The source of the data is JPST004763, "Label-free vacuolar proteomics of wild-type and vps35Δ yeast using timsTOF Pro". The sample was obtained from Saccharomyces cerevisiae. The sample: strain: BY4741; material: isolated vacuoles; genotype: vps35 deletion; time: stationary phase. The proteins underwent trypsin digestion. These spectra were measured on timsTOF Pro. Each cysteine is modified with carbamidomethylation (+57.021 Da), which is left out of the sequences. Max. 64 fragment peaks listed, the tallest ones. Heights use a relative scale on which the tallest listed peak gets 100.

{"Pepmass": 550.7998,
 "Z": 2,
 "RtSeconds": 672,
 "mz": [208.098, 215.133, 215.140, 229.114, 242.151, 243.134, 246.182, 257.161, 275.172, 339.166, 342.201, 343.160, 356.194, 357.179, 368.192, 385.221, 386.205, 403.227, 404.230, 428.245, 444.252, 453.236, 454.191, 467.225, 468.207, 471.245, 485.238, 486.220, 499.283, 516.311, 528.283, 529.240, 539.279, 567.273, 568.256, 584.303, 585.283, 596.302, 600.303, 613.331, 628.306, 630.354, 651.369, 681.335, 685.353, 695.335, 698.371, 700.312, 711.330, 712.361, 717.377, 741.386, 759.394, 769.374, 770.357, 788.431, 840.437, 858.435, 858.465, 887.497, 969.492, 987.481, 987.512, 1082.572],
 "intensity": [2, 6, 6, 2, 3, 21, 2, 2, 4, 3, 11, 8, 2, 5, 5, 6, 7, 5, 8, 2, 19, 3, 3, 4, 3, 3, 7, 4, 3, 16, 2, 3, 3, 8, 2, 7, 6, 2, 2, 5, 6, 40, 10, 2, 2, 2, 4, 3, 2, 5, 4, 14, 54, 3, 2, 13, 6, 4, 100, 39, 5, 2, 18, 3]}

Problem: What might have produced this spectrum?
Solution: LEVENLQQK, confident, 99%

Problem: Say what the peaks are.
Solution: 275.17 y2 | 403.23 y3 | 516.31 y4 | 630.35 y5 | 759.39 y6 | 858.47 y7 | 987.51 y8 | 243.13 b2 | 342.20 b3 | 471.25 b4 | 585.28 b5 | 698.37 b6 | 257.16 y2-H2O | 385.22 y3-H2O | 386.21 y3-NH3 | 499.28 y4-NH3 | 613.33 y5-NH3 | 741.39 y6-H2O | 969.49 y8-H2O | 453.24 b4-H2O | 567.27 b5-H2O | 568.26 b5-NH3 | 681.34 b6-NH3 | 215.14 a2 | 242.15 LQ internal | 343.16 VEN internal | 356.19 NLQ internal

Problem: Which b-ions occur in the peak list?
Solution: b2, b3, b4, b5 and b6.